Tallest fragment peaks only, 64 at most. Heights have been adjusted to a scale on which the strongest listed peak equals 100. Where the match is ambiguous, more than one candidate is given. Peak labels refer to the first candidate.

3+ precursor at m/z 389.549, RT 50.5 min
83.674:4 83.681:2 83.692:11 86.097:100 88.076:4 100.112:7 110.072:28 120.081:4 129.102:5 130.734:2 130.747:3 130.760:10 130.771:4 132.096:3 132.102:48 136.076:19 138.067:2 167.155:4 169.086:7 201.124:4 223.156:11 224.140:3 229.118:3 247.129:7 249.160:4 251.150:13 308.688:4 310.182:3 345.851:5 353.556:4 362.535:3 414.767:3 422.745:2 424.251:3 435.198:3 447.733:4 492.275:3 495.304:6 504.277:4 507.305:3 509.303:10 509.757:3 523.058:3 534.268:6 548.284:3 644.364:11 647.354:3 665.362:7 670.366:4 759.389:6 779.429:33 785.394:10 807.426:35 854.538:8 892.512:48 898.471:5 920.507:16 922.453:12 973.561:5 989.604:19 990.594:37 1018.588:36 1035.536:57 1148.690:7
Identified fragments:
m/z 86.097: imm. L/I
m/z 110.072: imm. H
m/z 132.102: y1+
m/z 136.076: imm. Y
m/z 223.156: a2+
m/z 229.118: y2-H2O+
m/z 247.129: y2+
m/z 251.150: b2+
m/z 507.305: b4+
m/z 509.757: b8-NH3++
m/z 644.364: b5+
m/z 779.429: a6+
m/z 807.426: b6+
m/z 892.512: a7+
m/z 898.471: y7-H2O+
m/z 920.507: b7+
m/z 1035.536: b8+
Interpretation: HLKQHYIDL (99%)
PTMs: none; Formula: C54H83N15O14; Intensity explained: 59%; Bonds covered: 6 of 8; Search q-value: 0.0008; Precursor neutral mass: 1165.625 Da; Order not fixed by the main ion series: H1-L2, K3-Q4

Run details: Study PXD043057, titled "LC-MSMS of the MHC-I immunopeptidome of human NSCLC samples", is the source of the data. The specimen is from Homo sapiens. Sample details: material: lung tumor tissue; clinical group: non-small cell lung carcinoma; extract: MHC class I immunoprecipitation (W6/32), eluted peptides. Digestion enzyme: none used. Data acquired on orbitrap.